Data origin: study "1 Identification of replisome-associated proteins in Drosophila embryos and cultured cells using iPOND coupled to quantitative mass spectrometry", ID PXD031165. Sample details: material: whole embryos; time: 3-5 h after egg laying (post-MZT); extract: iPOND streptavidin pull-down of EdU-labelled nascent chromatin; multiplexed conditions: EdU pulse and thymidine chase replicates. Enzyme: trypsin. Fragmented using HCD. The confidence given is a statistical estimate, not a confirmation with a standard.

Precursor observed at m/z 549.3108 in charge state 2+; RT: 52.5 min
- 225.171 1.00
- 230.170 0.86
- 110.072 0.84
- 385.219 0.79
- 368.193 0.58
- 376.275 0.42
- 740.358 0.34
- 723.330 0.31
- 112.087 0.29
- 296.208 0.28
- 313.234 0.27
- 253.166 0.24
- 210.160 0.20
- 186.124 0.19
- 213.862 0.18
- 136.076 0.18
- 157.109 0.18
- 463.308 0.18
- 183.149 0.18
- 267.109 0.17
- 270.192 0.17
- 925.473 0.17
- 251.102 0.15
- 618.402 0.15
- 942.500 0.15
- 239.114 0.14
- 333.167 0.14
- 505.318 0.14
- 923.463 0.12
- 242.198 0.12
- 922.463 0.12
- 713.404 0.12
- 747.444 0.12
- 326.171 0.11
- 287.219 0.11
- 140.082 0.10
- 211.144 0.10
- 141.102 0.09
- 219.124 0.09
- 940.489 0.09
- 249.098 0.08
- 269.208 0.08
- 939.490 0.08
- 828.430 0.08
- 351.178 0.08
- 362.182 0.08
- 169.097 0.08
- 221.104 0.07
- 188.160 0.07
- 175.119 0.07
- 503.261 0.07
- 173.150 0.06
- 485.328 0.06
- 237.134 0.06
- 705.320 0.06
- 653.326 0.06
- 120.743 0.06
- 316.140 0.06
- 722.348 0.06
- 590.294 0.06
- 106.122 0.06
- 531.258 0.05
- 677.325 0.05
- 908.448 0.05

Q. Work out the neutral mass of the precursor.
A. The m/z less the proton mass (1.00728), all multiplied by 2, is 1096.607 Da.

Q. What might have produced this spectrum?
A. RLDYSSK[+229.1629] (90%)

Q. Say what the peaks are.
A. 112.087 -> imm R-NH3, 136.076 -> imm Y, 230.170 -> whole tag, 242.198 -> a2, 253.166 -> b2-NH3, 270.192 -> b2, 368.193 -> b3-NH3, 376.275 -> y1, 385.219 -> b3, 463.308 -> y2, 531.258 -> b4-NH3, 705.320 -> b6-NH3, 713.404 -> y4, 722.348 -> b6, 828.430 -> y5

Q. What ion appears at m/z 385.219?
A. m/z 385.219, ion b3, the first 3 residues (RLD), charge 1+.

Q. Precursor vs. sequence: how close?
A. The theoretical m/z is 549.3113, which gives an error of -0.8 ppm.